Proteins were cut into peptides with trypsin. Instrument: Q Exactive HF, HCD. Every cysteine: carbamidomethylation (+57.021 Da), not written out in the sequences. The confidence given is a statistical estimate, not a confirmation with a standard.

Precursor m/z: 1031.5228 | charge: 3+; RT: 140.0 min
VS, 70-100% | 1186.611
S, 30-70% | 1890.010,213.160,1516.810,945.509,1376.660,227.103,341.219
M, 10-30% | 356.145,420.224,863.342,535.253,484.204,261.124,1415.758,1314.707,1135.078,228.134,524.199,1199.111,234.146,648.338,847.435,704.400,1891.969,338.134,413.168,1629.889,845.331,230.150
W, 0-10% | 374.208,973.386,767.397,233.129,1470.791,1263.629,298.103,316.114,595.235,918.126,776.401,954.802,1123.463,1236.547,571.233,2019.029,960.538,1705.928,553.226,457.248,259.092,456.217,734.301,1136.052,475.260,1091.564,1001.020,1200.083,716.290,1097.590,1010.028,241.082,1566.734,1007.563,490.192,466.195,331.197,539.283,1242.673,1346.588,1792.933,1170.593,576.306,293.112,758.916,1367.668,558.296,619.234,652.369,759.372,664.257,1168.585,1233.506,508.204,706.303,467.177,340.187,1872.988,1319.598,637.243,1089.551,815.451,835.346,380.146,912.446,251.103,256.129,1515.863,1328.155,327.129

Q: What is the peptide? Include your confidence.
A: IVQPEEGASYEPYITTKPELAQIDWSK, probability 99%

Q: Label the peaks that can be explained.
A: 1186.611 -> y10; 1890.010 -> y16; 213.160 -> b2; 1516.810 -> y13; 945.509 -> y16++; 1376.660 -> y24++; 227.103 -> internal PE; 341.219 -> b3; 356.145 -> internal PEE; 420.224 -> y3; 535.253 -> y4; 484.204 -> internal QPEE; 261.124 -> internal PY; 1415.758 -> y12; 1314.707 -> y11; 1135.078 -> y19++; 228.134 -> internal VQ; 1199.111 -> y21++; 234.146 -> y2; 648.338 -> y5; 847.435 -> y7; 704.400 -> internal PYITTK; 338.134 -> internal PEE-H2O; 413.168 -> internal PEEG; 1629.889 -> y14; 230.150 -> internal TK; 374.208 -> internal PYI; 233.129 -> internal PY-CO; 1263.629 -> y22++; 298.103 -> internal EEG-H2O; 316.114 -> internal EEG; 918.126 -> y24+++; 776.401 -> y6; 2019.029 -> y17; 259.092 -> internal EE; 475.260 -> internal PYIT; 1091.564 -> y18++; 1001.020 -> y17-H2O++; 1010.028 -> y17++; 241.082 -> internal EE-H2O; 331.197 -> internal TTK; 539.283 -> internal PELAQ; 1792.933 -> y15; 1170.593 -> y20++; 576.306 -> internal PYITT; 293.112 -> internal YE; 758.916 -> y13++; 1367.668 -> y24-H2O++; 652.369 -> internal PELAQI; 759.372 -> y6-NH3; 340.187 -> internal PEL; 1872.988 -> y16-NH3; 1089.551 -> y9; 815.451 -> y14++; 380.146 -> internal SYE; 251.103 -> internal SY; 1328.155 -> y23++